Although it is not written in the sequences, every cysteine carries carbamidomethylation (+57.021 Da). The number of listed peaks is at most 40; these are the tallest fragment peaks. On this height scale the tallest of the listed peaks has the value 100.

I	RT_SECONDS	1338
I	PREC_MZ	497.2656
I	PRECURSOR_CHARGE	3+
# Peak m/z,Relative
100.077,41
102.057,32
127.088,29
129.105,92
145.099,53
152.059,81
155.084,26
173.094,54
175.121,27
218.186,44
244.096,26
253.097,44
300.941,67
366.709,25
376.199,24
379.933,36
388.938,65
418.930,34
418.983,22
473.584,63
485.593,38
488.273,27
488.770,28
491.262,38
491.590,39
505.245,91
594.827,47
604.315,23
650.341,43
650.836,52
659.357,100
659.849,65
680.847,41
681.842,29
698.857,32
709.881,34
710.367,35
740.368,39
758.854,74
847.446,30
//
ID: ATENVKDKVESNR
Match confidence: 0.99
Modified residues: none | Elemental formula: C60H104N20O24 | Error: +14.6 ppm | Residues whose order the peaks leave open: N4-V5, S11-N12
Ions assigned: immonium E at 102.06; a2 at 145.10; b2-H2O at 155.08; b2 at 173.09; y1 at 175.12; y6(2+) at 366.71; y3 at 376.20; y12(3+) at 473.58; y8(2+) at 488.27; y8(2+) isotope at 488.77; precursor-H2O(3+) at 491.26; precursor-NH3(3+) at 491.59; y4 at 505.25; y10(2+) at 594.83; y5 at 604.32; y11-H2O(2+) at 650.34; y11-NH3(2+) at 650.84; y11(2+) at 659.36; y12(2+) at 709.88; b7-H2O at 740.37; y7 at 847.45

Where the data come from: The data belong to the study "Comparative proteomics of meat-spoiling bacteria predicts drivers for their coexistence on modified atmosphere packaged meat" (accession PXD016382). Experimental condition: material: bacterial cells; medium: meat simulation medium; time: exponential growth phase. Digest: trypsin. For these measurements the instrument was Q Exactive HF-X and fragmentation was done by HCD.